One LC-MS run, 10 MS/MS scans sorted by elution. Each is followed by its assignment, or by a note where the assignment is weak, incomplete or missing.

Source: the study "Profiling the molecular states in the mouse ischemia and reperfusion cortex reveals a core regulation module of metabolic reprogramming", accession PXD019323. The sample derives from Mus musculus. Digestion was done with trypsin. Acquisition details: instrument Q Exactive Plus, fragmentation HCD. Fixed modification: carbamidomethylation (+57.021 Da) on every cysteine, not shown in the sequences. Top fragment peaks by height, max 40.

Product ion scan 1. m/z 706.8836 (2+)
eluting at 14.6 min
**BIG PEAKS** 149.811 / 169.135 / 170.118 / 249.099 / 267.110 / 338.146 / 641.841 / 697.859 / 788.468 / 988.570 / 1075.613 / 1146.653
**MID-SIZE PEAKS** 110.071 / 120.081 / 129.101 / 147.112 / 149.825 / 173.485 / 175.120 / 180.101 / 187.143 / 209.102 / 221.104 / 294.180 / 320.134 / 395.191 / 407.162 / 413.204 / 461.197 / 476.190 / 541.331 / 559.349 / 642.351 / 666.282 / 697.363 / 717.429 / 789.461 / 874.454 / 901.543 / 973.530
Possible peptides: {"EHASSLASAGLK(+86.04)R": "fairly confident"}
What each peak is: 110.071 Imm-H | 175.120 y_1 | 209.102 internal HA | 249.099 b_2-H2O | 267.110 b_2 | 320.134 b_3-H2O | 338.146 b_3 | 407.162 b_4-H2O | 559.349 y_4 | 642.351 y_12++ | 717.429 y_6 | 788.468 y_7 | 901.543 y_8 | 988.570 y_9 | 1075.613 y_10 | 1146.653 y_11

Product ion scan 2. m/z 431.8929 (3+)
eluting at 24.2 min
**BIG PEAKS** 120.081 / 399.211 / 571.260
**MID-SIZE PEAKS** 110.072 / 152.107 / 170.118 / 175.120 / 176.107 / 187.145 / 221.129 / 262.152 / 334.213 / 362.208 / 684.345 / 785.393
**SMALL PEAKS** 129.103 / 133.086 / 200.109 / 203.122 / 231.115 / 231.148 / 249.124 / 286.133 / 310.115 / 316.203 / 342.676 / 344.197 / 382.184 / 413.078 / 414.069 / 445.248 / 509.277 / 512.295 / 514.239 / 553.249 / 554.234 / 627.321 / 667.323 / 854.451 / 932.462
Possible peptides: {"FK(+86.04)FTIGDHSR": "fairly confident"}
What each peak is: 110.072 Imm-H | 120.081 Imm-F | 175.120 y_1 | 200.109 y_3++ | 221.129 internal FT-CO | 231.115 internal FT-H2O | 249.124 internal FT | 262.152 y_2 | 286.133 y_5++ | 310.115 internal GDH | 334.213 a_2 | 342.676 y_6++ | 344.197 b_2-H2O | 362.208 b_2 | 382.184 y_3-NH3 | 399.211 y_3 | 509.277 b_3 | 514.239 y_4 | 553.249 y_5-H2O | 554.234 y_5-NH3 | 571.260 y_5 | 667.323 y_6-NH3 | 684.345 y_6 | 785.393 y_7 | 932.462 y_8

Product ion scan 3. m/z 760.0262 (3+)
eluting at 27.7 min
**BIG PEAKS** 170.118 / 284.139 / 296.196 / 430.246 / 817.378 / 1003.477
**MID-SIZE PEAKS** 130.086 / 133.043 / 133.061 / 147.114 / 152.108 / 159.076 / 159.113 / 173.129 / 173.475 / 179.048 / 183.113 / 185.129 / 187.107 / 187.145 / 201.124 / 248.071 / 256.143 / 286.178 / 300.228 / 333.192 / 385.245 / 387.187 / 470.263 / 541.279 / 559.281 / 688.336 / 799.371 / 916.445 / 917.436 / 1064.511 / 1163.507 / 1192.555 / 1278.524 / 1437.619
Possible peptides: {"VTLAAN(+0.98)GK(+86.04)SADCSVEEEPWK": "fairly confident"}
What each peak is: 130.086 y_1-NH3 | 133.043 Imm-C(cam) | 147.114 y_1 | 159.076 internal SA | 159.113 internal SV-CO | 173.129 a_2 | 183.113 b_2-H2O | 185.129 internal LA | 187.107 internal SV | 201.124 b_2 | 248.071 internal CS | 256.143 internal PW-CO | 284.139 internal PW | 286.178 internal TLA | 296.196 b_3-H2O | 333.192 y_2 | 385.245 b_4 | 387.187 internal N(+0.98)GK(+86.04) | 430.246 y_3 | 541.279 y_4-H2O | 559.281 y_4 | 688.336 y_5 | 799.371 y_6-H2O | 817.378 y_6 | 916.445 y_7 | 1003.477 y_8 | 1163.507 y_9 | 1278.524 y_10

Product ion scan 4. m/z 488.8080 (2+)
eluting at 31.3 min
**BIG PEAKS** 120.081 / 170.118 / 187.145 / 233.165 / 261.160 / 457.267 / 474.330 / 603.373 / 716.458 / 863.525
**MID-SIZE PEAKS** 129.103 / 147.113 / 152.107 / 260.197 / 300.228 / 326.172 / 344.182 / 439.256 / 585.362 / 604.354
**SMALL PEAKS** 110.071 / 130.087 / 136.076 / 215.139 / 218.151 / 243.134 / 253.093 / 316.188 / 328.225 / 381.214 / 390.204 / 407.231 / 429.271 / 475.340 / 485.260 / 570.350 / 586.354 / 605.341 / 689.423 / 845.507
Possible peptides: {"IFLEK(+86.04)LK": "fairly confident"}
What each peak is: 120.081 Imm-F | 129.103 y_1-H2O | 130.087 y_1-NH3 | 147.113 y_1 | 215.139 internal LE-CO | 233.165 a_2 | 243.134 internal LE | 260.197 y_2 | 261.160 b_2 | 300.228 internal K(+86.04)L-CO | 316.188 internal EK(+86.04)-CO | 326.172 internal EK(+86.04)-H2O | 328.225 internal K(+86.04)L | 344.182 internal EK(+86.04) | 390.204 internal FLE | 439.256 internal LEK(+86.04)-H2O | 457.267 internal LEK(+86.04) | 474.330 y_3 | 570.350 internal LEK(+86.04)L | 585.362 y_4-H2O | 603.373 y_4 | 716.458 y_5 | 845.507 y_6-H2O | 863.525 y_6

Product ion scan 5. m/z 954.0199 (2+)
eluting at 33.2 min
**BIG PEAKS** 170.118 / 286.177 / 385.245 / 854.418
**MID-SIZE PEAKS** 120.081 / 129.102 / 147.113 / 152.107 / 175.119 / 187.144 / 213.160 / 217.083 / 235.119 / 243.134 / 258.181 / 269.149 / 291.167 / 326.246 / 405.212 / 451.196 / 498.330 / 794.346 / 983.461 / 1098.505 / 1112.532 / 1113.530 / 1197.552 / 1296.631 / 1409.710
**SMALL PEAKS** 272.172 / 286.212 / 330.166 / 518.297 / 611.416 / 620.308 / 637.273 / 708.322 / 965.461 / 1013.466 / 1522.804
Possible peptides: {"AK(+86.04)VLLVVDEPHTDWAK": "fairly confident"}
What each peak is: 129.102 y_1-H2O | 147.113 y_1 | 213.160 internal VL | 217.083 internal TD | 235.119 internal PH | 258.181 a_2 | 269.149 b_2-NH3 | 286.177 b_2 | 326.246 internal VLL | 385.245 b_3 | 451.196 internal PHTD | 498.330 b_4 | 611.416 b_5 | 620.308 y_5 | 637.273 internal PHTDW | 854.418 y_7 | 965.461 y_8-H2O | 983.461 y_8 | 1197.552 y_10 | 1296.631 y_11 | 1409.710 y_12 | 1522.804 y_13

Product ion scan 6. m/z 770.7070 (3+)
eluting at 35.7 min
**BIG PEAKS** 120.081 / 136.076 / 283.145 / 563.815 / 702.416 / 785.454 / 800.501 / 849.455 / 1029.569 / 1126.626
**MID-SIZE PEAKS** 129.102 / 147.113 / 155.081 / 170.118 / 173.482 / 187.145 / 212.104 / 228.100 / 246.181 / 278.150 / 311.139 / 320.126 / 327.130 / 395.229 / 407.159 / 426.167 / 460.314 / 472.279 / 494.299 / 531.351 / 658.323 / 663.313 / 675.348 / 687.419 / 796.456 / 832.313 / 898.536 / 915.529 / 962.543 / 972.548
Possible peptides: {"YFDSFGDLSSASAIM(+15.99)GNAK(+86.04)VK": "fairly confident"}
What each peak is: 120.081 Imm-F | 129.102 y_1-H2O | 136.076 Imm-Y | 147.113 y_1 | 246.181 y_2 | 283.145 a_2 | 311.139 b_2 | 320.126 internal FGD | 407.159 internal DSFG | 426.167 b_3 | 460.314 y_3 | 531.351 y_4 | 702.416 y_6 | 785.454 y_7-CH4SO | 832.313 b_7 | 849.455 y_7 | 898.536 y_8-CH4SO | 962.543 y_8

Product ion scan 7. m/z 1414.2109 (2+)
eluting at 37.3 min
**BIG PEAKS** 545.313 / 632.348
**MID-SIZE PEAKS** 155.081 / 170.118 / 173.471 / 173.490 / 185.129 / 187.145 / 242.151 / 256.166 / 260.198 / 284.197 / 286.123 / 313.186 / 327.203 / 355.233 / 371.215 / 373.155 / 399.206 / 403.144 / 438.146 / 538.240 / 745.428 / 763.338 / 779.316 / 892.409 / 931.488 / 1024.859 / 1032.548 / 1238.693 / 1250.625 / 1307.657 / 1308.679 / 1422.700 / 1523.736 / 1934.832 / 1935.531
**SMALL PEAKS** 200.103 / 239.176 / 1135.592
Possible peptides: {"IAVAAQNCYK(+86.04)VTN(+0.98)GAFTGEISPGMIK": "tentative"}
What each peak is: 155.081 internal PG | 185.129 b_2 | 200.103 internal AQ | 242.151 internal AVA | 260.198 y_2 | 284.197 b_3 | 286.123 internal PGM | 313.186 internal AVAA | 355.233 b_4 | 373.155 internal SPGM | 399.206 internal PGMI | 438.146 internal NCY | 545.313 y_5 | 632.348 y_6 | 745.428 y_7 | 931.488 y_9 | 1032.548 y_10 | 1250.625 y_12 | 1307.657 y_13 | 1422.700 y_14 | 1523.736 y_15

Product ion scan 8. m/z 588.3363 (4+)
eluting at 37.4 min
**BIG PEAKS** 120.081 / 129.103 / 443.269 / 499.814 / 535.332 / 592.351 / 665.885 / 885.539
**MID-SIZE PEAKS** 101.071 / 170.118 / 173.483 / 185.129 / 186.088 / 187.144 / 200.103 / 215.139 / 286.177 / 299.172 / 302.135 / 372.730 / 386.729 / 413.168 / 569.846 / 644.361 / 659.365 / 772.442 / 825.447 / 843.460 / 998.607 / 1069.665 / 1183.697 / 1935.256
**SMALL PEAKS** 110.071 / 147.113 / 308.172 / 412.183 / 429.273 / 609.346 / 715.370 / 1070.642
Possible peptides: {"GLHHK(+86.04)ILLANFLAQTEALM(+15.99)K": "tentative"}
What each peak is: 101.071 Imm-Q | 110.071 Imm-H | 120.081 Imm-F | 129.103 y_1-H2O | 147.113 y_1 | 185.129 internal LA | 186.088 internal AN | 200.103 internal AQ | 299.172 internal LAN | 302.135 internal TEA | 308.172 b_3 | 386.729 b_6++ | 443.269 b_7++ | 499.814 b_8++ | 535.332 b_9++ | 592.351 b_10++ | 644.361 y_6-CH4SO | 659.365 b_5 | 665.885 b_11++ | 772.442 b_6 | 843.460 y_8-CH4SO | 885.539 b_7 | 998.607 b_8 | 1069.665 b_9 | 1183.697 b_10

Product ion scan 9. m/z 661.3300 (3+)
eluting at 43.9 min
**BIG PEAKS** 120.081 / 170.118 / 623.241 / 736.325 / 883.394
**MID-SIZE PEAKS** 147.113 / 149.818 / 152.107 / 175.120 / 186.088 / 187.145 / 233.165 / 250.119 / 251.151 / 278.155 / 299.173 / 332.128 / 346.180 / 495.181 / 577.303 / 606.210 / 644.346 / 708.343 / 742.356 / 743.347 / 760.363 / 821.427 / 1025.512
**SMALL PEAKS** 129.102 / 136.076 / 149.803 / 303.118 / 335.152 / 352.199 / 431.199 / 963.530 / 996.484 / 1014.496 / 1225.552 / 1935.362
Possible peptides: {"ANIMK(+86.04)LGDGLFLQCCR": "fairly confident"}
What each peak is: 120.081 Imm-F | 175.120 y_1 | 186.088 b_2 | 299.173 b_3 | 335.152 y_2 | 346.180 internal MK(+86.04) | 495.181 y_3 | 606.210 y_4-NH3 | 623.241 y_4 | 644.346 b_5 | 736.325 y_5 | 883.394 y_6 | 996.484 y_7 | 1225.552 y_10

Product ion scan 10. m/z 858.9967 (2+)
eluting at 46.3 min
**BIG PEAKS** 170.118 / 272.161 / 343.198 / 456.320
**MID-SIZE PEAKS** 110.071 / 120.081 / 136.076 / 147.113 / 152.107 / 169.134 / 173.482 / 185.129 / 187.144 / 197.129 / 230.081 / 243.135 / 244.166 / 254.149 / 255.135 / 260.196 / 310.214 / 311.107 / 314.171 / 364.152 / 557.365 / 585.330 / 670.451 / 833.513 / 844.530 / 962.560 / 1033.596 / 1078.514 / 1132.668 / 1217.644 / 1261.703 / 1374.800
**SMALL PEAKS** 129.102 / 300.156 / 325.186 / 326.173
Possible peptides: {"GK(+86.04)ALEVAEYLTPVLK": "fairly confident"}
What each peak is: 129.102 y_1-H2O | 136.076 Imm-Y | 147.113 y_1 | 169.134 internal PV-CO | 185.129 internal AL | 197.129 internal PV | 243.135 internal LE | 244.166 a_2 | 254.149 b_2-H2O | 255.135 b_2-NH3 | 260.196 y_2 | 272.161 b_2 | 300.156 internal EVA | 310.214 internal PVL | 314.171 internal ALE | 325.186 b_3-H2O | 326.173 b_3-NH3 | 343.198 b_3 | 364.152 internal AEY | 456.320 y_4 | 557.365 y_5 | 585.330 b_5 | 670.451 y_6 | 833.513 y_7 | 962.560 y_8 | 1033.596 y_9 | 1132.668 y_10 | 1261.703 y_11 | 1374.800 y_12